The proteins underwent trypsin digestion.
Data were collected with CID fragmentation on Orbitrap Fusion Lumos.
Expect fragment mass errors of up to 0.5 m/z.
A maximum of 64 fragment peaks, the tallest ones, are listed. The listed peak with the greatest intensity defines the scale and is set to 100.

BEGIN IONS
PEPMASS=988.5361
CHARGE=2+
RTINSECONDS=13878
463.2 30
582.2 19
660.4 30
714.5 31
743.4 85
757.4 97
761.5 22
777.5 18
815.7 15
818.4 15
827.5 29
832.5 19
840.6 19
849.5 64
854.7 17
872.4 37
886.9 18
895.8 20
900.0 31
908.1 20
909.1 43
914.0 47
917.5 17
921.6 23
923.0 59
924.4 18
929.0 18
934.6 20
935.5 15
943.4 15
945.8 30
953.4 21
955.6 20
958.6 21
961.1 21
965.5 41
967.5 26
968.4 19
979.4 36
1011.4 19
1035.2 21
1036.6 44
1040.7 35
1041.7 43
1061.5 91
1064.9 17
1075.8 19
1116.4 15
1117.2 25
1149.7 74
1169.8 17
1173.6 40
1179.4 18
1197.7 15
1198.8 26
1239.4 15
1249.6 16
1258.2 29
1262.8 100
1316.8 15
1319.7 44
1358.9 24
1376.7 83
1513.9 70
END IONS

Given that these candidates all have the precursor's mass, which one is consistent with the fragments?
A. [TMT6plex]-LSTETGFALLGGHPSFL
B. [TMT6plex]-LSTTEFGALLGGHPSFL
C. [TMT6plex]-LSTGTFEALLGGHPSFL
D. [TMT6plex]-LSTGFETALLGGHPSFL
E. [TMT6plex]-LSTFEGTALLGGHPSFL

Option: A; peptide: [TMT6plex]-LSTETGFALLGGHPSFL. Matched b and y ions: 18 for A, 16 for B, 14 for C, 14 for D and 15 for E.

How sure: 99%
Labelled peaks:
- 463.2: y4+
- 827.5: y8+
- 1316.8: y13+
- 660.4: b4+
- 761.5: b5+
- 818.4: b6+
- 965.5: b7+
- 1036.6: b8+
- 1149.7: b9+
- 1262.8: b10+
- 1319.7: b11+
- 1376.7: b12+
- 1513.9: b13+
- 757.4: b13++
- 849.5: b15++
- 923.0: b16++
- 743.4: b5-H2O+
- 1358.9: b12-H2O+
- 714.5: y7+ or y14-H2O++
- 979.4: p-H2O++